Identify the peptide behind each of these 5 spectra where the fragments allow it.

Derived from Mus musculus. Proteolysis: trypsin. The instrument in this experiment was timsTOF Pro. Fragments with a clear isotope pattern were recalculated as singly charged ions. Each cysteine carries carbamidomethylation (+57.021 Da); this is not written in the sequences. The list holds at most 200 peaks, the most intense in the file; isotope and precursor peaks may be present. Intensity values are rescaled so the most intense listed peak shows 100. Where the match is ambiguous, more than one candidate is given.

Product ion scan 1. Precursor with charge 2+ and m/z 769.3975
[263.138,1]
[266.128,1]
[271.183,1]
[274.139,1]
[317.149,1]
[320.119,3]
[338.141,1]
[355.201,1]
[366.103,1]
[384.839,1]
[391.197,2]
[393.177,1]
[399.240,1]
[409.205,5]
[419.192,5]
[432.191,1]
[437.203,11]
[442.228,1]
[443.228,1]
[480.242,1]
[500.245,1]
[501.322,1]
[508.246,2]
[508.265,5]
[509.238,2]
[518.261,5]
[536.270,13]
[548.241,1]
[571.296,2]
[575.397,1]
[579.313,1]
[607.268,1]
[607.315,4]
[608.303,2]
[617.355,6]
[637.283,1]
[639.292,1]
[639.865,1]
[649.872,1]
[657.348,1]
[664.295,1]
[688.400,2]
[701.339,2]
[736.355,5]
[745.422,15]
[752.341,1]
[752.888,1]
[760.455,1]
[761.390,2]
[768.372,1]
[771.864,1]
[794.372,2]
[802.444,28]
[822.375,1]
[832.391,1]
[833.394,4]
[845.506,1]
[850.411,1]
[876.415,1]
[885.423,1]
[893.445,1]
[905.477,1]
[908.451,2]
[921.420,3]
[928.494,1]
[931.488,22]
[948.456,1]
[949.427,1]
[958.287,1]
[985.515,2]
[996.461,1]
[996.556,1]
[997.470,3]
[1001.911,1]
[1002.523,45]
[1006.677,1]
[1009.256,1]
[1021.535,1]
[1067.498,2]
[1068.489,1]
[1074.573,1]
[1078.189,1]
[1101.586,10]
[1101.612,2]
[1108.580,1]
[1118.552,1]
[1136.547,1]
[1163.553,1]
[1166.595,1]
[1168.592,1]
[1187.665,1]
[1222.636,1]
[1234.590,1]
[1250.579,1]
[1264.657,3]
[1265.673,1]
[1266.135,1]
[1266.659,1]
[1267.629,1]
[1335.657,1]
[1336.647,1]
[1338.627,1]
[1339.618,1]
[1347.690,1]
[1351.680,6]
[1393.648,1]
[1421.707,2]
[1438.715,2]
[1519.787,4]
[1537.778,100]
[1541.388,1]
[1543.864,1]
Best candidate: VSSYVAEGGAK[hydroxyisobutyryl]DIR
Estimated probability: 0.90
Mods: hydroxyisobutyrylation on K11
Theoretical neutral mass: 1536.7784 Da
Matched intensity: 75%
Species: Mus musculus
Peak assignments: internal-YV at 263.138 | b3 at 274.139 | a4 at 409.205 | b4-H2O at 419.192 | b4 at 437.203 | b5-H2O at 518.261 | b5 at 536.270 | a6 at 579.313 | b6 at 607.315 | y4 at 617.355 | y5 at 688.400 | b7 at 736.355 | y6 at 745.422 | y7 at 802.444 | b9-H2O at 832.391 | b9 at 850.411 | b10 at 921.420 | y8 at 931.488 | y9 at 1002.523 | y10 at 1101.586 | b11-NH3 at 1118.552 | b12 at 1250.579 | y11 at 1264.657 | y12 at 1351.680 | y13-NH3 at 1421.707 | y13 at 1438.715 | precursor at 1537.778

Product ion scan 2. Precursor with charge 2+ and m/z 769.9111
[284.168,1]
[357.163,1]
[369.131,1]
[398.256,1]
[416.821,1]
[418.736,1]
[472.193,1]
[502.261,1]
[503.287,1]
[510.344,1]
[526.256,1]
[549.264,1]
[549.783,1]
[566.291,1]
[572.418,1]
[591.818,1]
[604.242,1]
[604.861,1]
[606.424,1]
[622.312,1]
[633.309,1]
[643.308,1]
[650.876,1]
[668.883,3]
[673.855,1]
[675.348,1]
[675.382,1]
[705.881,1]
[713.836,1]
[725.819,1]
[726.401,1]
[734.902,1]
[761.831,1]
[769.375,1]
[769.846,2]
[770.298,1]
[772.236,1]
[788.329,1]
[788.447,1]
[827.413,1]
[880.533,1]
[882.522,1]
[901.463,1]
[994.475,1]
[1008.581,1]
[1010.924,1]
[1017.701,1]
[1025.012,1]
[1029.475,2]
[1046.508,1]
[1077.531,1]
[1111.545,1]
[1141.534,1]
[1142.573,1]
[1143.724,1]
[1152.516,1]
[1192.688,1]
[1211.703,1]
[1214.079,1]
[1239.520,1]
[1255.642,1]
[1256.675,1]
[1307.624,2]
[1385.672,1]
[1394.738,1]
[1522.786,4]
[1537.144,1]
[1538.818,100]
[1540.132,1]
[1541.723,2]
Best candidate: SDQK[Lactyl]QEQLLLHK
Estimated probability: 0.35
Peak assignments: y2 at 284.168 | y4 at 510.344 | y9²⁺ at 604.861 | y10²⁺ at 668.883 | y11²⁺ at 726.401 | b6 at 788.329 | y7 at 880.533 | y8 at 1008.581 | b8 at 1029.475 | b9 at 1142.573 | b10 at 1255.642 | precursor at 1538.818

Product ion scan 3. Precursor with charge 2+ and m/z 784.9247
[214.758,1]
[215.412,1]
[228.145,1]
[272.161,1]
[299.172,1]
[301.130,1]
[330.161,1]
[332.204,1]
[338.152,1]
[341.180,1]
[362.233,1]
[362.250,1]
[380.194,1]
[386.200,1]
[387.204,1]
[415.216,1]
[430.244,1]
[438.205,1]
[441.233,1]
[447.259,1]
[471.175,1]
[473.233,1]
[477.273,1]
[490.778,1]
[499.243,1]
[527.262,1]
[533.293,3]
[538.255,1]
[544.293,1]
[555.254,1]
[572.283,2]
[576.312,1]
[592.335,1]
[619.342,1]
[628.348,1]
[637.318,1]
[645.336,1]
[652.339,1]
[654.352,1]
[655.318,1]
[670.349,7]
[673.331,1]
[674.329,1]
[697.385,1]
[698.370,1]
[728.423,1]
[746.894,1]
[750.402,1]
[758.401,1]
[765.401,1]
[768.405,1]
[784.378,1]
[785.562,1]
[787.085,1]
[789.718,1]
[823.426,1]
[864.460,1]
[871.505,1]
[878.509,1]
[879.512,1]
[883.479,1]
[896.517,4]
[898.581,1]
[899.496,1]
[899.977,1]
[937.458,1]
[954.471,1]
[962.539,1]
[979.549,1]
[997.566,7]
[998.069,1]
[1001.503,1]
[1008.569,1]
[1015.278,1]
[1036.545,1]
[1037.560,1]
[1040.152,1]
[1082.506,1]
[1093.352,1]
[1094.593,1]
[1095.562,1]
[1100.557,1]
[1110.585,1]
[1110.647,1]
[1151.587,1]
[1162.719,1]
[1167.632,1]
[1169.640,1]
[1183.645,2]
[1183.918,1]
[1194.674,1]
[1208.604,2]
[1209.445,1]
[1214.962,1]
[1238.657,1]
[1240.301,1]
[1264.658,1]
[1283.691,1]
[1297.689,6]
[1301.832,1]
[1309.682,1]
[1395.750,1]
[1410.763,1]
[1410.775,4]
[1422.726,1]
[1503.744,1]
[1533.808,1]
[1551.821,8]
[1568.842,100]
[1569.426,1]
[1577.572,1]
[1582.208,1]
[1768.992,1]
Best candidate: SAINWTLIHGDK[hydroxyisobutyryl]K
Estimated probability: 0.90
Mods: hydroxyisobutyrylation on K12
Theoretical neutral mass: 1567.8358 Da
Matched intensity: 84%
Species: Mus musculus
Termini: one end was not made by the enzyme
Peak assignments: b3 at 272.161 | internal-AIN at 299.172 | b4 at 386.200 | y8-NH3²⁺ at 490.778 | y4 at 533.293 | b5-NH3 at 555.254 | b5 at 572.283 | a6 at 645.336 | y5-H2O at 652.339 | b6-H2O at 655.318 | y5 at 670.349 | b6 at 673.331 | b7-H2O at 768.405 | a8 at 871.505 | y7-H2O at 878.509 | y7 at 896.517 | b8 at 899.496 | y8-H2O at 979.549 | y8 at 997.566 | y9 at 1183.645 | b11 at 1208.604 | y10 at 1297.689 | y11 at 1410.775 | b12 at 1422.726 | precursor at 1568.842

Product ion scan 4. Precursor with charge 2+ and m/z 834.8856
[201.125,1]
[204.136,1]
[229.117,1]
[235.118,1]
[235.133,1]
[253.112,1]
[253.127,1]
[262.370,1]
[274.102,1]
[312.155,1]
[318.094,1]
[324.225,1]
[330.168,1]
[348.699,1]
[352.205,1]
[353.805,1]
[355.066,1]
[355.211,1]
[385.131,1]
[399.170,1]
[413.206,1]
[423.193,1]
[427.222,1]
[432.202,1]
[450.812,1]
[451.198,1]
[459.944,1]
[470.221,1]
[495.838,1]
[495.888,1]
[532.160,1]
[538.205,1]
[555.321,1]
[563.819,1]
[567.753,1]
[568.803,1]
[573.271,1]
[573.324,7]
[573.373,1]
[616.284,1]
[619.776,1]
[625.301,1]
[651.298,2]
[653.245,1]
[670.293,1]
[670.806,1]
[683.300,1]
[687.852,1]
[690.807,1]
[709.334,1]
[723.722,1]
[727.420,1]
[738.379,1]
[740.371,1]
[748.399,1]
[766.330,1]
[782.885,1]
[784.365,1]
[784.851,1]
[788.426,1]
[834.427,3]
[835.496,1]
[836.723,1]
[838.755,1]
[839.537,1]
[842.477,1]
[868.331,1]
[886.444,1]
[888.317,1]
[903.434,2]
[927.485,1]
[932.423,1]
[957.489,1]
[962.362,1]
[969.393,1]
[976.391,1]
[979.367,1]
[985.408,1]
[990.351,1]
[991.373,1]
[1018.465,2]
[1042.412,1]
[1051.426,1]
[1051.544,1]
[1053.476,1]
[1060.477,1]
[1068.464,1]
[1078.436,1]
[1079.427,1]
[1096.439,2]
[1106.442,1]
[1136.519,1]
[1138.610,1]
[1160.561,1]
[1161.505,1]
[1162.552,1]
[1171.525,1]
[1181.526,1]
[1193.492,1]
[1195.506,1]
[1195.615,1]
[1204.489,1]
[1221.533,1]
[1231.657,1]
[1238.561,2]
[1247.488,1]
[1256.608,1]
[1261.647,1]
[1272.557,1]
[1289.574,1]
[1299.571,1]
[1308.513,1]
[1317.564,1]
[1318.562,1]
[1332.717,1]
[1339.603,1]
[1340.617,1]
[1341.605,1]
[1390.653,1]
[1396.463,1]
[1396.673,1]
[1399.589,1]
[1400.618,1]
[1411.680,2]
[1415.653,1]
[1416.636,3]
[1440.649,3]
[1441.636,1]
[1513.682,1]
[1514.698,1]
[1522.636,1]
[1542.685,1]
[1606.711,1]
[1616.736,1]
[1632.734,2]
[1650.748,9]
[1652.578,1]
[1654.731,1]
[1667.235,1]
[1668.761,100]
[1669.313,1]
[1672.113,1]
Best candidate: DLTTGYDDSQPDK[hydroxyisobutyryl]K
Estimated probability: 0.40
Peak assignments: a2 at 201.125 | b2 at 229.117 | b3-H2O at 312.155 | b3 at 330.168 | b4-H2O at 413.206 | b5-H2O at 470.221 | y4 at 573.324 | y10²⁺ at 619.776 | b6 at 651.298 | b7 at 766.330 | y7 at 903.434 | y8 at 1018.465 | b10-H2O at 1078.436 | b10 at 1096.439 | y9 at 1181.526 | b11 at 1193.492 | y10-NH3 at 1221.533 | y10 at 1238.561 | b12 at 1308.513 | y11 at 1339.603 | y11 iso1 at 1340.617 | y12 at 1440.649 | b13 at 1522.636 | precursor at 1668.761

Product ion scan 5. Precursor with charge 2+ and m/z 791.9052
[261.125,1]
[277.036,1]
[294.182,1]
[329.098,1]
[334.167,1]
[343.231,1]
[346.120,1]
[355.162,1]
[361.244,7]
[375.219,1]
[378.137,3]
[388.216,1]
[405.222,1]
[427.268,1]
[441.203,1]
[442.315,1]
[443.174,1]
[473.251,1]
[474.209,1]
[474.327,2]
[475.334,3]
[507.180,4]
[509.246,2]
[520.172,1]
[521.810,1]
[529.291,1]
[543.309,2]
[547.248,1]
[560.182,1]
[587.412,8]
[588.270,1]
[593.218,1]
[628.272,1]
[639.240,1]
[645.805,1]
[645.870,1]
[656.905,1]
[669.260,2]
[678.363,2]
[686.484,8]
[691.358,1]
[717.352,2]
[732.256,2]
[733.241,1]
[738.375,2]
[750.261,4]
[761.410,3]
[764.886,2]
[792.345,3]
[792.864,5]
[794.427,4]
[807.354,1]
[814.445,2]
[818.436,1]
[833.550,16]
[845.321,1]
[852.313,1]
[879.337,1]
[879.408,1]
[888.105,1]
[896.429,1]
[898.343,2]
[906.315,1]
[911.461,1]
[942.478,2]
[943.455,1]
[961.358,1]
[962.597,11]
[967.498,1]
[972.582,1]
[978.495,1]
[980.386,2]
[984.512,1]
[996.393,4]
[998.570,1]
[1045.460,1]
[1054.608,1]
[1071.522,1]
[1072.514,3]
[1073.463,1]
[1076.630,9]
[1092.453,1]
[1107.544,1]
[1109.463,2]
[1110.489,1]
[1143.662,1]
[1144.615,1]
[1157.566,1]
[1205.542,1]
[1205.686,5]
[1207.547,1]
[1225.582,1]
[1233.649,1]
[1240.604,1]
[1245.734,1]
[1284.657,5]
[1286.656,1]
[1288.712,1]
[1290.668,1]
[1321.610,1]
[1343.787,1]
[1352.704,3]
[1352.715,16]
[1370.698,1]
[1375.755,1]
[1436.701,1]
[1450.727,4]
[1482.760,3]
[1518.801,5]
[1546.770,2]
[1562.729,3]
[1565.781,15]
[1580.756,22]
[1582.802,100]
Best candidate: TEM[Oxidation]ENEFVLIK[hydroxyisobutyryl]K
Estimated probability: 0.90
Mods: oxidation on M3 and hydroxyisobutyrylation on K11
Theoretical neutral mass: 1581.7960 Da
Matched intensity: 56%
Species: Mus musculus
Peak assignments: y2 at 361.244 | b3 at 378.137 | b4-CH4SO at 443.174 | y3 at 474.327 | b4 at 507.180 | internal-EM[Oxidation]EN at 520.172 | y4 at 587.412 | y5 at 686.484 | b6-H2O at 732.256 | b6-NH3 at 733.241 | b6 at 750.261 | y6 at 833.550 | b7-H2O at 879.337 | y7 at 962.597 | b8 at 996.393 | y8 at 1076.630 | b9-NH3 at 1092.453 | b9 at 1109.463 | b10-NH3 at 1205.542 | y9 at 1205.686 | y10-CH4SO at 1288.712 | y10 at 1352.715 | b11 at 1436.701 | precursor at 1582.802